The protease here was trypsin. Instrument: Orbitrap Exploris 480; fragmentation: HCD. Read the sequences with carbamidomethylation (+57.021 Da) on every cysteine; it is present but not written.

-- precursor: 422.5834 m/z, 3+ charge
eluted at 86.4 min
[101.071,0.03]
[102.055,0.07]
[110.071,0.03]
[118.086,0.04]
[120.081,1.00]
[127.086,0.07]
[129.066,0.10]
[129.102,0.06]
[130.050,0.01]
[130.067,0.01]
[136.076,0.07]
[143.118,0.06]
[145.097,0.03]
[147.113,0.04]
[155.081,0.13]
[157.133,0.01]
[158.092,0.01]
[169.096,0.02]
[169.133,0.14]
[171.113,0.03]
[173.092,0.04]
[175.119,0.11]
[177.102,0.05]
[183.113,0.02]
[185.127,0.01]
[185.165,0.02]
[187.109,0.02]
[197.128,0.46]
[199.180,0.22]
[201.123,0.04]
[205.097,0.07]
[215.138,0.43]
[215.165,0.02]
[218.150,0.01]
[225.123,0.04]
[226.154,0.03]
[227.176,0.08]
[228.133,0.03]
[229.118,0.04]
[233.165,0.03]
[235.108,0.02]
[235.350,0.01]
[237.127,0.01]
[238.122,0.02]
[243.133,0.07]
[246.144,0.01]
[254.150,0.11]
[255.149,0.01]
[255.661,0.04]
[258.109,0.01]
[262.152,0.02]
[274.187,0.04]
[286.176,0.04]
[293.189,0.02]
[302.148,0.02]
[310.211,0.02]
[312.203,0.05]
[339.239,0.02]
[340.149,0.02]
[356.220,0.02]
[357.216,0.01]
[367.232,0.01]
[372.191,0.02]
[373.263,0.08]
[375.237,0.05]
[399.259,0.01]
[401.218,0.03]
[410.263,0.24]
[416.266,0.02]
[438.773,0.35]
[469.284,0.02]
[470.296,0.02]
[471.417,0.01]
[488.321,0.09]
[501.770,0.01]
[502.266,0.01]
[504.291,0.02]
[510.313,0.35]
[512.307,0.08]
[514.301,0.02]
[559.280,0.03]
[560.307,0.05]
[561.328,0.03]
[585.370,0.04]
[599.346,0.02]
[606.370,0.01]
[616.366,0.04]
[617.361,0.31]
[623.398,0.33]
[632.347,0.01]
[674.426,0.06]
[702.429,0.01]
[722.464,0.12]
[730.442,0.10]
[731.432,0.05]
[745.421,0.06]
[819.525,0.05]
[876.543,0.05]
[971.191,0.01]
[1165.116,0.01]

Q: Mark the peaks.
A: 175.119 [y_1+], 274.187 [y_2+], 510.313 [y_4+], 255.661 [y_4++], 623.398 [y_5+], 312.203 [y_5++], 722.464 [y_6+], 819.525 [y_7+], 410.263 [y_7++], 876.543 [y_8+], 438.773 [y_8++], 512.307 [y_9++], 243.133 [b_2+], 158.092 [y_1-NH3+], 606.370 [y_5-NH3+], 225.123 [b_2-H2O+], 372.191 [b_3-H2O+], 102.055 [a_1+], 215.138 [a_2+], 127.086 [internal GP-CO], 155.081 [internal GP], 169.133 [internal PV-CO], 177.102 [internal FG-CO], 197.128 [internal PV], 205.097 [internal FG], 254.150 [internal GPV], 302.148 [internal FGP], 310.211 [internal PVL], 367.232 [internal GPVL], 401.218 [internal FGPV], 110.071 [Imm-H], 120.081 [Imm-F]

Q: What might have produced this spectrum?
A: EIFGPVLHVVR [99%]

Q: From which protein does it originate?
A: Bifunctional protein PutA (putA, Q1M3R1, Rhizobium johnstonii), residues 937 to 947 (not unique: other genes encoding it, 4).

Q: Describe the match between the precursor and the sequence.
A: The m/z calculates to 422.5837, so the error is -0.6 ppm.